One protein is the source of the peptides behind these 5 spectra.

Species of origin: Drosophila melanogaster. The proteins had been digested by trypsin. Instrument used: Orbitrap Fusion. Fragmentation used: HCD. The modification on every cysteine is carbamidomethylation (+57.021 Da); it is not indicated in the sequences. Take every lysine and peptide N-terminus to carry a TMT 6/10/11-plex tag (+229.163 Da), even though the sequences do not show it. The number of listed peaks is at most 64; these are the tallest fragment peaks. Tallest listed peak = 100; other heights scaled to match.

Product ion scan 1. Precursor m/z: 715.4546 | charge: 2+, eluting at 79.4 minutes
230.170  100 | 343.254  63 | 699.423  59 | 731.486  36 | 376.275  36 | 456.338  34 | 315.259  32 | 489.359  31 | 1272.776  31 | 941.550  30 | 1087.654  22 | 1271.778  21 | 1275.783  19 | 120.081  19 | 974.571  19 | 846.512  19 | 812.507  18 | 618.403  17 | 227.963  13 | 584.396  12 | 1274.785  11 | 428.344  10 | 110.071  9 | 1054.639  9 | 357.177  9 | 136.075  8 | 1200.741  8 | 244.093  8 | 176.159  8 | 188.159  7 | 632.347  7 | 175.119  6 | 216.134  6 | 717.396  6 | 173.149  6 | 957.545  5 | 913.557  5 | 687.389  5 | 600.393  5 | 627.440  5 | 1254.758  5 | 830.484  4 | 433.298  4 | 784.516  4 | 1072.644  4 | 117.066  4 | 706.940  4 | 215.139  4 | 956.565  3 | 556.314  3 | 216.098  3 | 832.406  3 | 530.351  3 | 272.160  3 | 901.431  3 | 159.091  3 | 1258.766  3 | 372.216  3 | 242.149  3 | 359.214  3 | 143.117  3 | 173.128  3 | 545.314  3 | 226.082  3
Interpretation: LIQDIELK, 99%
Interpreted peaks: 216.10 -> internal QD-CO; 230.17 -> tag ion; 242.15 -> internal IQ; 244.09 -> internal QD; 315.26 -> a1; 343.25 -> b1; 357.18 -> internal IQD; 376.28 -> y1; 428.34 -> a2; 456.34 -> b2; 489.36 -> y2; 584.40 -> b3; 600.39 -> y3-H2O; 618.40 -> y3; 699.42 -> b4; 706.94 -> precursor-NH3++; 731.49 -> y4; 784.52 -> a5; 812.51 -> b5; 846.51 -> y5; 913.56 -> a6; 941.55 -> b6; 956.57 -> y6-H2O; 957.55 -> y6-NH3; 974.57 -> y6; 1054.64 -> b7; 1087.65 -> y7

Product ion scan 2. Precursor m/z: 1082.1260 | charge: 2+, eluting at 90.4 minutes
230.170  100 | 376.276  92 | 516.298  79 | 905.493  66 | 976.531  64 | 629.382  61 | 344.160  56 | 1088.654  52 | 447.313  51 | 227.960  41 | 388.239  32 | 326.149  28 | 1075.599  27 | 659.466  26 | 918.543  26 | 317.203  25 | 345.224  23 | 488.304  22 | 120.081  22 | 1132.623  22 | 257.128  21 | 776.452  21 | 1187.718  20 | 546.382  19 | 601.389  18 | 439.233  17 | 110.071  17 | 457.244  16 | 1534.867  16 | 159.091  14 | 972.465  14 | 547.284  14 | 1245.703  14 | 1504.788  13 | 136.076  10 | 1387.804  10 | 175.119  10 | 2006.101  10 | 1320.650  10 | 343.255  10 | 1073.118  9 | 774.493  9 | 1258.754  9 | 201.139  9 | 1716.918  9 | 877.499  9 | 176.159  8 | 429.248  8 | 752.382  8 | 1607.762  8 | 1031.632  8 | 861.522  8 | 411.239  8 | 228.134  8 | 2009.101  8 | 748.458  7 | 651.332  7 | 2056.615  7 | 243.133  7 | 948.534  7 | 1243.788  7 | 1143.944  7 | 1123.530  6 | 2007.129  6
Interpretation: SAQIFEAVGLGSDLVAK, 99%
Interpreted peaks: 120.08 -> imm F; 228.13 -> internal AVG; 230.17 -> tag ion; 317.20 -> b1; 376.28 -> y1; 388.24 -> b2; 447.31 -> y2; 488.30 -> a3; 516.30 -> b3; 546.38 -> y3; 601.39 -> a4; 629.38 -> b4; 659.47 -> y4; 748.46 -> a5; 774.49 -> y5; 776.45 -> b5; 861.52 -> y6; 877.50 -> a6; 905.49 -> b6; 918.54 -> y7; 948.53 -> a7; 976.53 -> b7; 1031.63 -> y8; 1073.12 -> precursor-H2O++; 1075.60 -> b8; 1088.65 -> y9; 1132.62 -> b9; 1187.72 -> y10; 1245.70 -> b10; 1258.75 -> y11; 1387.80 -> y12; 1504.79 -> b13; 1534.87 -> y13

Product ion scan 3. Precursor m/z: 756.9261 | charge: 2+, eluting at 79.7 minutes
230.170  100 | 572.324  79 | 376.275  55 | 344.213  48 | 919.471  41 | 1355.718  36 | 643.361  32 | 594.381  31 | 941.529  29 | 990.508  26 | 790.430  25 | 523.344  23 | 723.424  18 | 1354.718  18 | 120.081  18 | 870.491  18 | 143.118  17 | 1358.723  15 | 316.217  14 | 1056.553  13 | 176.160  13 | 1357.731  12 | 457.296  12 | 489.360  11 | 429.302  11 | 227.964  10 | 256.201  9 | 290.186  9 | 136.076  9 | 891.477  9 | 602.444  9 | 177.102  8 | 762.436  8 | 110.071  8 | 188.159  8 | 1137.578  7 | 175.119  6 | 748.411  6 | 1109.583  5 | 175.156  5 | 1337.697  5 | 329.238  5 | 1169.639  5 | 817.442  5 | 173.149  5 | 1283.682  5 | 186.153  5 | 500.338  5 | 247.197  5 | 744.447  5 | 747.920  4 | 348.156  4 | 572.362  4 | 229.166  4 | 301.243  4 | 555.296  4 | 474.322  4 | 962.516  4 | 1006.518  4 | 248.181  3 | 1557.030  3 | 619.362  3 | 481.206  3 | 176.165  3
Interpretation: NLDAFEAFK, 99%
Interpreted peaks: 120.08 -> imm F; 230.17 -> tag ion; 316.22 -> a1; 344.21 -> b1; 348.16 -> internal AFE; 376.28 -> y1; 429.30 -> a2; 457.30 -> b2; 523.34 -> y2; 555.30 -> b3-NH3; 572.32 -> b3; 594.38 -> y3; 643.36 -> b4; 723.42 -> y4; 747.92 -> precursor-H2O++; 748.41 -> precursor-NH3++; 762.44 -> a5; 790.43 -> b5; 870.49 -> y5; 891.48 -> a6; 919.47 -> b6; 941.53 -> y6; 962.52 -> a7; 990.51 -> b7; 1056.55 -> y7; 1109.58 -> a8; 1137.58 -> b8; 1169.64 -> y8

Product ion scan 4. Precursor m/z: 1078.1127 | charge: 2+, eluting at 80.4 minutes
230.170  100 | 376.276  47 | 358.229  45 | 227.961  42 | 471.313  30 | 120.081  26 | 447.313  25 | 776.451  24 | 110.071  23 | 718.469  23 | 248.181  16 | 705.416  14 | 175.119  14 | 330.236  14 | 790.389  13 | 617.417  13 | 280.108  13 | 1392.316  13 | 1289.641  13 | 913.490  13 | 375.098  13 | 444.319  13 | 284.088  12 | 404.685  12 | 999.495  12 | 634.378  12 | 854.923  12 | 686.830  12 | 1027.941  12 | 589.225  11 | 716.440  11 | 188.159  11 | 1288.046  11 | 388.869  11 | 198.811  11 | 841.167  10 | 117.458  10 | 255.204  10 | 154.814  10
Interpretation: QIYAAYAQAIDTGIAK, 99%
Interpreted peaks: 230.17 -> tag ion; 330.24 -> a1; 358.23 -> b1; 376.28 -> y1; 447.31 -> y2; 471.31 -> b2; 617.42 -> y4; 634.38 -> b3; 705.42 -> b4; 718.47 -> y5; 776.45 -> b5

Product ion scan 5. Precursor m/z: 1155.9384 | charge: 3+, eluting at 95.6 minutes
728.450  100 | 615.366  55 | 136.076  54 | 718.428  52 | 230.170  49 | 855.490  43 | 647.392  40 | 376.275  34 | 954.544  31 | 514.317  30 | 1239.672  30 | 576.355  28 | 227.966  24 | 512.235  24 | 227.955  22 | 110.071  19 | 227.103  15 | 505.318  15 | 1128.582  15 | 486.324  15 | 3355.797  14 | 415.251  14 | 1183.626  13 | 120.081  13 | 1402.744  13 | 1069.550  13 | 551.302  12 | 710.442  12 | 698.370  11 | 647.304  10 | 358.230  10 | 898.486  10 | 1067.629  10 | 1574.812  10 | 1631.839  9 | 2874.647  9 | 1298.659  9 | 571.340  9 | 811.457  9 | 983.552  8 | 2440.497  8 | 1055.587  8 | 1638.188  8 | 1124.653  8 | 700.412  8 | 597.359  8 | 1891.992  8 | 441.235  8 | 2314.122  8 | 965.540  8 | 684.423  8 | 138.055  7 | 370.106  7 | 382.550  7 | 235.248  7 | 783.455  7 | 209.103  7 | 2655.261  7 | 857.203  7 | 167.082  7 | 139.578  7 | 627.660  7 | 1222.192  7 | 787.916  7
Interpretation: QGVTLPELGDYATGIFYLDEAQHAAAEK, 99%
Interpreted peaks: 110.07 -> imm H; 120.08 -> imm F; 136.08 -> imm Y; 209.10 -> internal HA; 227.10 -> internal PE; 230.17 -> tag ion; 358.23 -> b1; 376.28 -> y1; 415.25 -> b2; 441.24 -> internal TLPE; 486.32 -> a3; 505.32 -> y2; 512.24 -> internal PELGD; 514.32 -> b3; 576.36 -> y3; 597.36 -> b4-H2O; 615.37 -> b4; 647.39 -> y4; 700.41 -> y5-H2O; 710.44 -> b5-H2O; 718.43 -> y5; 728.45 -> b5; 855.49 -> y6; 954.54 -> b7; 965.54 -> y7-H2O; 983.55 -> y7; 1067.63 -> b8; 1124.65 -> b9; 1183.63 -> y9; 1239.67 -> b10; 1298.66 -> y10; 1402.74 -> b11; 1574.81 -> b13; 1631.84 -> b14; 1891.99 -> b16

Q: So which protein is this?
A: Glutamate synthase [NADH] (Glts, M9NFH8).